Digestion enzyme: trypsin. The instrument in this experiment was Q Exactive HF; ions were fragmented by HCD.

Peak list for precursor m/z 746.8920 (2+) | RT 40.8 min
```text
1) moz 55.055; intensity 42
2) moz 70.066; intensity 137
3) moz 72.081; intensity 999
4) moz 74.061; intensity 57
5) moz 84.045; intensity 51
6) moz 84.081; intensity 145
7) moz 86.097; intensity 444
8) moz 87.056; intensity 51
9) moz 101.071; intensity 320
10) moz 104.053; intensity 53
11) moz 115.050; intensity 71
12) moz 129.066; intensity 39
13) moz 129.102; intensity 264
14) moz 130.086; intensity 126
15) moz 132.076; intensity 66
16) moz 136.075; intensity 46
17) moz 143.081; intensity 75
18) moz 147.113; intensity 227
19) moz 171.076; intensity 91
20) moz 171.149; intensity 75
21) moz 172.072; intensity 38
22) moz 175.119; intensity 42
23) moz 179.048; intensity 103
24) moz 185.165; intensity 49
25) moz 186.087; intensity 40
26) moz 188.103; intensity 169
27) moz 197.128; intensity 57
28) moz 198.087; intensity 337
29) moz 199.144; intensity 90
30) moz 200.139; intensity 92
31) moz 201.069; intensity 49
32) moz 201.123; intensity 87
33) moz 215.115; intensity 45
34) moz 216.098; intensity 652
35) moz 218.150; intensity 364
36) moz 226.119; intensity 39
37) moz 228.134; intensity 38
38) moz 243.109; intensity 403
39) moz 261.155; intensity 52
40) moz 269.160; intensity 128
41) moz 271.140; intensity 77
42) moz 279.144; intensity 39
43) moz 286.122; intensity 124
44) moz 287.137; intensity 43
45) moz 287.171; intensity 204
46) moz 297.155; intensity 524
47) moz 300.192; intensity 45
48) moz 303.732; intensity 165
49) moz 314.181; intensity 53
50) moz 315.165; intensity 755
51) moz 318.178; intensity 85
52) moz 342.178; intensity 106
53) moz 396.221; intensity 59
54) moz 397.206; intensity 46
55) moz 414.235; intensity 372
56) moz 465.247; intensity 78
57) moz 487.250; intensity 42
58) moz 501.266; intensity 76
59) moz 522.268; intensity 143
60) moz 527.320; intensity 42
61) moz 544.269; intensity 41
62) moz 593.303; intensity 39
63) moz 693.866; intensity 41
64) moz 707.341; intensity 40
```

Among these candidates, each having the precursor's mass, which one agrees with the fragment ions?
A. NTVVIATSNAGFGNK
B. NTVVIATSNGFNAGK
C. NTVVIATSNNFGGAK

Result: A, NTVVIATSNAGFGNK. Matched b and y ions stand at 11 for A, 7 for B and 8 for C.

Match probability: 99%
Fragment assignments:
| m/z | ion |
|---|---|
| 147.113 | y1 |
| 261.155 | y2 |
| 318.178 | y3 |
| 465.247 | y4 |
| 522.268 | y5 |
| 593.303 | y6 |
| 707.341 | y7 |
| 216.098 | b2 |
| 315.165 | b3 |
| 414.235 | b4 |
| 527.320 | b5 |
| 129.102 | y1-H2O |
| 130.086 | y1-NH3 |
| 198.087 | b2-H2O |
| 297.155 | b3-H2O |
| 396.221 | b4-H2O |
| 397.206 | b4-NH3 |
| 87.056 | a1 |
| 188.103 | a2 |
| 287.171 | a3 |
| 101.071 | internal AG-CO |
| 129.066 | internal AG |
| 171.149 | internal VV-CO |
| 172.072 | internal GN |
| 186.087 | internal NA |
| 199.144 | internal VV |
| 201.123 | internal TV |
| 243.109 | internal NAG |
| 300.192 | internal TVV |
| 72.081 | imm V |
| 74.061 | imm T |
| 84.081 | imm K-NH3 |
| 86.097 | imm L/I |